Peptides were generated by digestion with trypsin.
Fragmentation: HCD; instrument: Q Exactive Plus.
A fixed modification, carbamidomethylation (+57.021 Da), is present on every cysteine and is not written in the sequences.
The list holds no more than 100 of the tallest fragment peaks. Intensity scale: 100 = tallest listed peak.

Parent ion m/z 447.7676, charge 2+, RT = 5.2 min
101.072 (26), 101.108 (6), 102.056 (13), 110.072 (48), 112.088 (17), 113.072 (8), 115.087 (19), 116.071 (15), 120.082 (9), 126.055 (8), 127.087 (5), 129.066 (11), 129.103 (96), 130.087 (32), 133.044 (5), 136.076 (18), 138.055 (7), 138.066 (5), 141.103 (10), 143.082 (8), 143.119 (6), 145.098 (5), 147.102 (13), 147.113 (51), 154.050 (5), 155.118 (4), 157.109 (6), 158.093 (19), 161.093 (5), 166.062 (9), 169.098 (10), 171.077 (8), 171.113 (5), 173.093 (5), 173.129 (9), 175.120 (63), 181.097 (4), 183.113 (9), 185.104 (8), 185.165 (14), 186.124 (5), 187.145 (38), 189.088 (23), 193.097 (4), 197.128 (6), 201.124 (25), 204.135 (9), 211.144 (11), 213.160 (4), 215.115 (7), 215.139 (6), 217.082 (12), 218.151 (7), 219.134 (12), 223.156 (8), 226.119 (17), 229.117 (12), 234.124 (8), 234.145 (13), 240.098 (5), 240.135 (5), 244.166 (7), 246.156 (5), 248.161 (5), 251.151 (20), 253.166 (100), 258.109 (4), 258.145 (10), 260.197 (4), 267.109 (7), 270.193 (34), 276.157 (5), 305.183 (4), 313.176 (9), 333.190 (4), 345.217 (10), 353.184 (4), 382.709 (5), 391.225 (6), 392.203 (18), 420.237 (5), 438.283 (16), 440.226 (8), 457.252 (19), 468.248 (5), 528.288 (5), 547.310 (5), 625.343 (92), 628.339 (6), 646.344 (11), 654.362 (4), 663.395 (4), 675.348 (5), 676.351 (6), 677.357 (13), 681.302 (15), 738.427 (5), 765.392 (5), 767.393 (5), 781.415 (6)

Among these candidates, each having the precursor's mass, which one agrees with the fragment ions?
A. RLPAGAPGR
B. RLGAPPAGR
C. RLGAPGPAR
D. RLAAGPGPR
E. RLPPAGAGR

A, i.e. RLPAGAPGR.

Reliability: 99%
Identified fragments:
mz,ion
112.088,R-NH3 immonium
157.109,y1-H2O
158.093,y1-NH3
175.120,y1
215.115,y2-NH3
226.119,PAG internal
253.166,b2-NH3
270.193,b2
313.176,y7++
438.283,b4
440.226,y5-NH3
457.252,y5
528.288,y6
625.343,y7
663.395,b7
738.427,y8